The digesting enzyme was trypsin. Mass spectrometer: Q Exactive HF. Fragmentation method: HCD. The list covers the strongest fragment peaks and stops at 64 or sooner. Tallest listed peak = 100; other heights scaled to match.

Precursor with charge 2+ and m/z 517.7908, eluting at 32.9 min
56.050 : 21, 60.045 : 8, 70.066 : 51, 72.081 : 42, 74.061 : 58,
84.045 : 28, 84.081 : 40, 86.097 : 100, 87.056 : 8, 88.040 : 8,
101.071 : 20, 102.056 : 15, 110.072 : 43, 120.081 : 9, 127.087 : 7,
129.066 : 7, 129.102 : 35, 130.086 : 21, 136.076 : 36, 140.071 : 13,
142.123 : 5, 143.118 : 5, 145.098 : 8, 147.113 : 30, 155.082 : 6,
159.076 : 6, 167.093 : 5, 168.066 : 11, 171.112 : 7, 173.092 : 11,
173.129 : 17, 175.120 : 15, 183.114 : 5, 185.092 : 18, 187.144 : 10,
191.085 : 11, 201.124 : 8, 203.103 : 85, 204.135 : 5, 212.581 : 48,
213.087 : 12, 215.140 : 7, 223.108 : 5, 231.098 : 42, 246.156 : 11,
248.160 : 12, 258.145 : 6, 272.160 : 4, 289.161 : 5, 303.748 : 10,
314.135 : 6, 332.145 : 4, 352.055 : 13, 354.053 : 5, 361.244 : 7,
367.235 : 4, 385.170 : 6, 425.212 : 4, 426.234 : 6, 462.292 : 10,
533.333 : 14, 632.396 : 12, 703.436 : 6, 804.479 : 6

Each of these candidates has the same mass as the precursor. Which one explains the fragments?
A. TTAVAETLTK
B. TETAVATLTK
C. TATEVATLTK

TETAVATLTK, option B. Ion matches (b and y): 5 for A, 10 for B and 7 for C.

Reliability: 99%
Peak labels: y1 = 147.113, y2 = 248.160, y3 = 361.244, y4 = 462.292, y5 = 533.333, y6 = 632.396, y7 = 703.436, y8 = 804.479, b2 = 231.098, b3 = 332.145, y1-H2O = 129.102, y1-NH3 = 130.086, b2-H2O = 213.087, b3-H2O = 314.135, b4-H2O = 385.170, a1 = 74.061, a2 = 203.103, internal-AV-CO = 143.118, internal-TA-CO = 145.098, internal-TA-H2O = 155.082, internal-AV = 171.112, internal-TA = 173.092, internal-TL-CO = 187.144, internal-TL = 215.140, internal-TAV = 272.160, imm. V = 72.081, imm. E-H2O = 84.045, imm. K-NH3 = 84.081, imm. L/I = 86.097, imm. E = 102.056